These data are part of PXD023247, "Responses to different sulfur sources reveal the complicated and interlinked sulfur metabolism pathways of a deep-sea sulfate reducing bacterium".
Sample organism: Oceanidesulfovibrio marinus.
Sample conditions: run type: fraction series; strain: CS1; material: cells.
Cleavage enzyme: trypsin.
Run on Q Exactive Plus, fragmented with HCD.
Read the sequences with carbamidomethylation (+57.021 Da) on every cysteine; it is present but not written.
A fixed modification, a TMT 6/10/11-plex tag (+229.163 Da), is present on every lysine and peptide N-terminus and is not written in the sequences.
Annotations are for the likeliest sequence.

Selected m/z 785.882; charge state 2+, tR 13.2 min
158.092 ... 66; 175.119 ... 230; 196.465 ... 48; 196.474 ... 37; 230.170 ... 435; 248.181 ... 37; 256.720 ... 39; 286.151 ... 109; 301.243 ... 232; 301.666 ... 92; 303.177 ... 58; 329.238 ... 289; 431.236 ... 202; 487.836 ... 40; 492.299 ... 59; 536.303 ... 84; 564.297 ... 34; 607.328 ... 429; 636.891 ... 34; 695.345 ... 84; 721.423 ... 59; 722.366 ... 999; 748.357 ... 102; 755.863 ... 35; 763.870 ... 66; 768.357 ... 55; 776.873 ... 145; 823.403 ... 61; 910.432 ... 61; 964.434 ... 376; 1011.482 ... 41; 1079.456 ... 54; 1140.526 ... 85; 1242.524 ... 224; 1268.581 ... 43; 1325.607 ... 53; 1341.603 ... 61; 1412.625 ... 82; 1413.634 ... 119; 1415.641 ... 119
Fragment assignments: 175.119: y1 +R; 303.177: y3 +GA; 431.236: y4 +Q; 748.357: y7 +STE; 964.434: y9 +SE; 1079.456: y10 +D; 1242.524: y11 +Y; 329.238: b1 +V; 492.299: b2 +Y; 607.328: b3 +D; 823.403: b5 +SE; 910.432: b6 +S; 1011.482: b7 +T; 1140.526: b8 +E; 1268.581: b9 +Q; 1325.607: b10 +G; 158.092: y1-NH3; 286.151: y3-NH3; 301.243: a1; 776.873: precursor-H2O^2+; 230.170: tag ion
Peptide call: VYDSESTEQGAR (prob. 99%)
Intensity explained: 61% | Bonds covered: 10 of 11 | Order taken from the database: S4-E5